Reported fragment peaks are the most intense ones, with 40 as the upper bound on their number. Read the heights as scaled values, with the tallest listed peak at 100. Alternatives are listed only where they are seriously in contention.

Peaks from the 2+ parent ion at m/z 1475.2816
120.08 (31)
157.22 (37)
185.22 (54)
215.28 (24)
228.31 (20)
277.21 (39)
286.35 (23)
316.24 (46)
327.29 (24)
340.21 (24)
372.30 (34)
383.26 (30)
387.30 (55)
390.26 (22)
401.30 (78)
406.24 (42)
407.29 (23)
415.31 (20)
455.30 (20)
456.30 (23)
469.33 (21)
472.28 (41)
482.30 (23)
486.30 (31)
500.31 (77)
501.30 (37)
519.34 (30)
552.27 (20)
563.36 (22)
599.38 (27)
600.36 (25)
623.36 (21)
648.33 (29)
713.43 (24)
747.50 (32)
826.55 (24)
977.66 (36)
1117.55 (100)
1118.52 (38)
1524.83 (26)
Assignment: AITDVVNIGIGGSDLGPYMVTEALRPYK 0.90
Elemental formula: C132H213N33O41S | Explained intensity: 44% | Bond coverage: 11 of 27 | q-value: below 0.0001 | Protein match: Glucose-6-phosphate isomerase (pgi, P0A6T2) | Residues: 146-173 | Measured neutral mass: 2948.549 Da
Peak identities: [(407.29, "y3"), (563.36, "y4"), (747.50, "y6"), (1524.83, "y13"), (185.22, "b2"), (286.35, "b3"), (401.30, "b4"), (500.31, "b5"), (599.38, "b6"), (713.43, "b7"), (826.55, "b8"), (390.26, "y3-17"), (383.26, "b4-18"), (482.30, "b5-18"), (157.22, "a2"), (472.28, "a5"), (977.66, "y8 or y18^2+")]

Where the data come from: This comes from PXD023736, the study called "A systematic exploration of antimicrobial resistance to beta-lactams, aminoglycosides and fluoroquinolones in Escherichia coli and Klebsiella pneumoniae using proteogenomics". Taxon: Escherichia coli. Clinical Escherichia coli and Klebsiella pneumoniae isolates were profiled by whole genome sequencing, broth microdilution susceptibility testing and shotgun proteomics to see which antimicrobial resistance proteins can be detected by LC-MS/MS and explain resistance to beta-lactams, aminoglycosides and fluoroquinolones. Protein abundances, including porins, were compared between resistant and susceptible isolates. Sample conditions: material: cell pellet; medium: Mueller-Hinton II broth; time: overnight culture. Protease for the digest: trypsin. Instrument: Orbitrap Fusion Lumos (fragmentation by HCD). Fragments were measured at unit resolution, so match them within 0.5 m/z.